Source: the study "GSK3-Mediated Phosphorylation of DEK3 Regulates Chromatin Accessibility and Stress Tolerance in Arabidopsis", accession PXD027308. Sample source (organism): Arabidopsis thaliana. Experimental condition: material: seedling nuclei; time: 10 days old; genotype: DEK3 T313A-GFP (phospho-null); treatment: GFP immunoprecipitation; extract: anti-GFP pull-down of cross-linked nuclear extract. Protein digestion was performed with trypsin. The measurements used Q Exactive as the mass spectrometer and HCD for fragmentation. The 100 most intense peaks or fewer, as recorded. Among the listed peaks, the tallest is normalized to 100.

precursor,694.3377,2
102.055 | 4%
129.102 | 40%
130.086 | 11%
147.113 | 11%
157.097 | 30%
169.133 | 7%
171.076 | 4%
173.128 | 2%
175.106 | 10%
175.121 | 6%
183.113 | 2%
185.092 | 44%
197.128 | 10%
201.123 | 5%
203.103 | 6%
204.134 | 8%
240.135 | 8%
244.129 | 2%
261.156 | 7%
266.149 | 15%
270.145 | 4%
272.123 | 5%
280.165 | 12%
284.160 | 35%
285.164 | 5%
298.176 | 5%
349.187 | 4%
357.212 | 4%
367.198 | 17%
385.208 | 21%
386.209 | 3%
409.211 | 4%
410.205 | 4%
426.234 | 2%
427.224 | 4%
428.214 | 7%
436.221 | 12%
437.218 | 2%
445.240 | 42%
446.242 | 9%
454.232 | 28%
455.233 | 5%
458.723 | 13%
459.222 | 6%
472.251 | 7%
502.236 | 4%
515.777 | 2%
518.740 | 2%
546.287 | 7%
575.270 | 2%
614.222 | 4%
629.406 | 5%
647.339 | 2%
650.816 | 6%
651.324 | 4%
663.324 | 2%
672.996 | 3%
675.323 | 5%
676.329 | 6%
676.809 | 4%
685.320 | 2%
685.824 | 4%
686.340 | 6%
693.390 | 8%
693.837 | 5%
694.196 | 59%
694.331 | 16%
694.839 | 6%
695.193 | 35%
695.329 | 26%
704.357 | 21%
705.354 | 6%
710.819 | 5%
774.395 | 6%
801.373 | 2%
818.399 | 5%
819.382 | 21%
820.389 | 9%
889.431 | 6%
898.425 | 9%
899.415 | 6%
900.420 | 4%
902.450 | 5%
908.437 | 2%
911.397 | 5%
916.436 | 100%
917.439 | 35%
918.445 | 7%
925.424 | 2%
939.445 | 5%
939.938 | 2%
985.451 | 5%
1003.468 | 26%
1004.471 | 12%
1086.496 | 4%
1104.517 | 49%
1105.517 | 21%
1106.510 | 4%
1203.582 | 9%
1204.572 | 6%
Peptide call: SPVTSPN[Deamidated]GTTPSNK
Assignment confidence: 0.98
Other possibilities: none
PTMs: deamidation on N7
Theoretical neutral mass: 1386.6627 Da
Error: -1.3 ppm
Matched intensity: 71%
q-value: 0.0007
Peak identities: 129.102 is y1-H2O, 130.086 is y1-NH3, 147.113 is y1, 157.097 is a2, 169.133 is internal-PV-CO, 173.128 is internal-VT-CO, 175.106 is internal-TT-CO, 183.113 is internal-VT-H2O, 185.092 is b2, 197.128 is internal-PV, 201.123 is internal-VT, 203.103 is internal-TT, 244.129 is y2-NH3, 261.156 is y2, 266.149 is b3-H2O, 280.165 is internal-PVT-H2O, 284.160 is b3, 285.164 is b3 isotope, 298.176 is internal-PVT, 357.212 is a4, 367.198 is b4-H2O, 385.208 is b4, 386.209 is b4 isotope, 428.214 is y4-NH3, 445.240 is y4, 446.242 is y4 isotope, 454.232 is b5-H2O, 455.233 is b5-H2O isotope, 458.723 is y9²⁺, 459.222 is y9²⁺ isotope, 502.236 is y10²⁺, 546.287 is y5, 647.339 is y6, 650.816 is y13²⁺, 651.324 is y13²⁺ isotope, 685.824 is precursor-NH3²⁺, 686.340 is y7-H2O, 704.357 is y7, 801.373 is y8-H2O, 819.382 is y8, 820.389 is y8 isotope, 898.425 is y9-H2O, 899.415 is y9-NH3, 900.420 is y9-NH3 isotope, 916.436 is y9, 917.439 is y9 isotope, 918.445 is y9 2nd isotope, 925.424 is b10-H2O, 985.451 is y10-H2O, 1003.468 is y10, 1004.471 is y10 isotope, 1086.496 is y11-H2O, 1104.517 is y11, 1105.517 is y11 isotope, 1203.582 is y12